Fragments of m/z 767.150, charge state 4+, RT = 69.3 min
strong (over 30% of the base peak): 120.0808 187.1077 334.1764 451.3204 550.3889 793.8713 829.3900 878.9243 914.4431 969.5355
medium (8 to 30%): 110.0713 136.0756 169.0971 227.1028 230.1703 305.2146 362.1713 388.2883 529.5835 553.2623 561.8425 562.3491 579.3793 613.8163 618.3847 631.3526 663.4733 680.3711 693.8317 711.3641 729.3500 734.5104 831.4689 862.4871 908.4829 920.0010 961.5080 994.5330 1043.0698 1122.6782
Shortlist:
#1 [TMTpro]-YQDHLHQC[Carbamidomethyl]AEAVAFDQNALVK[TMTpro], 99%
Calculated mass: 3064.5686 Da | Bond coverage: 13 of 20 | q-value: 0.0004 | Taxon: Mus musculus | Residues the ladder does not order: Y1-D3, H4-L5, H6-Q7, F14-N17
Peak assignments: 110.0713 H immonium | 120.0808 F immonium | 136.0756 Y immonium | 305.2146 whole tag | 451.3204 y1 | 529.5835 b10+++ | 550.3889 y2 | 553.2623 b11+++ | 613.8163 b7++ | 663.4733 y3 | 693.8317 b8++ | 711.3641 b3 | 729.3500 b9++ | 734.5104 y4 | 793.8713 b10++ | 829.3900 b11++ | 831.4689 y13-H2O++ | 878.9243 b12++ | 914.4431 b13++ | 961.5080 b5

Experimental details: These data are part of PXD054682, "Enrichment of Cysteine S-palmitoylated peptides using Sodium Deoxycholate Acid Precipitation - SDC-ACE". Species in the dataset: Acyrthosiphon pisum and Mus musculus. The sample: material: tissue membrane protein fraction (pooled TMT mix of six tissues); tmt channels: kidney, heart, brain, liver, brown adipose tissue, white adipose tissue (2 replicates each), tissue mixture; extract: SDC-ACE enriched de-palmitoylated peptides; method: TMTpro labelling, high pH RP fractionation, Orbitrap Exploris 480, HCD; fraction: high pH fraction 04. The peptides result from digestion with trypsin. Fragmentation by HCD.